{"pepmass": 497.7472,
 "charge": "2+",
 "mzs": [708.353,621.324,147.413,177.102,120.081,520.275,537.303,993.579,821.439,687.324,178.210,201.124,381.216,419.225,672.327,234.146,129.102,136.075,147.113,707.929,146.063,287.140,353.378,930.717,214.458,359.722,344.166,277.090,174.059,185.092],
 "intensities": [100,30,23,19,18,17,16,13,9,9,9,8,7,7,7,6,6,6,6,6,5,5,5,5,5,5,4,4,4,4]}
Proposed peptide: [Acetyl]-MISTTANSK
Certainty: secure, 99%
PTMs: acetylation on the N-terminus; Chemical formula: C40H71N11O16S; Calculated mass: 993.4801 Da; Precursor mass error: -0.3 ppm; Explained intensity: 55%; Backbone bonds with an ion: 7 of 8; Neutral mass: 993.480 Da; Order taken from the database: A6-N7
Assignments:
147.113  y1
234.146  y2
419.225  y4
520.275  y5
621.324  y6
708.353  y7
821.439  y8
174.059  b1
287.140  b2
129.102  y1-H2O
146.063  a1
201.124  internal IS

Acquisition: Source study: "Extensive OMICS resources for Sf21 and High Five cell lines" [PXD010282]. The study covers Spodoptera frugiperda and Trichoplusia ni. Sample details: strain: High Five; material: cells; extract: tryptic peptides, high pH reversed-phase prefractionated; method: MaxQuant Andromeda peak list, HCD FTMS. The enzyme used for digestion was trypsin. Fragment m/z values are singly charged equivalents where a charge could be assigned, and as recorded otherwise.